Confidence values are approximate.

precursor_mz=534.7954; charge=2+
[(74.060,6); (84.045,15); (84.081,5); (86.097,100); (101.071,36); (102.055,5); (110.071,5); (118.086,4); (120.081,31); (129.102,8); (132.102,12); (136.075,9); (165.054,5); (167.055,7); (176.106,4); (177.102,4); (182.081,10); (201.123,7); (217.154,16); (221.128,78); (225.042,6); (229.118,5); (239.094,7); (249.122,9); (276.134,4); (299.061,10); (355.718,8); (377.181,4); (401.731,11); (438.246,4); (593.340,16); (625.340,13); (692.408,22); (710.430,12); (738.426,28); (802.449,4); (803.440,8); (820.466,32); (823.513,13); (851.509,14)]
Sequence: TFQVARIAY
Est. probability: 99%
Formula: C50H77N13O13
Precursor error: -0.1 ppm
Share of listed intensity explained: 64%
Backbone bonds with an ion: 4 of 8
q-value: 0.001
From protein: PTB-containing, cubilin and LRP1-interacting protein (PID1, Q7Z2X4)
Location: 160-168
Measured neutral mass: 1067.576 Da
Stretches of unproven order: T1-F2, A5-A8
Ion assignments: immonium L/I (86.097) | a2 (221.128) | immonium Q (101.071) | y7 (820.466) | immonium F (120.081) | y6 (692.408) | y5 (593.340) | immonium Q-17 (84.045) | y1 (182.081) | immonium Y (136.075) | b2 (249.122) | y7-17 (803.440) | a1 (74.060) | b3 (377.181) | int(FQ) (276.134)

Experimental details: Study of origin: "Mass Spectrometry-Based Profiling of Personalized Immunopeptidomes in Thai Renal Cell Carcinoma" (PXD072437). Sample organism: Homo sapiens. Sample details: material: kidney tumour tissue; clinical group: renal cell carcinoma; extract: HLA class I immunopeptides (W6/32 immunoprecipitation); fraction: 4. A protease was not used on the sample before the peptides were measured. MS instrument: Q Exactive HF.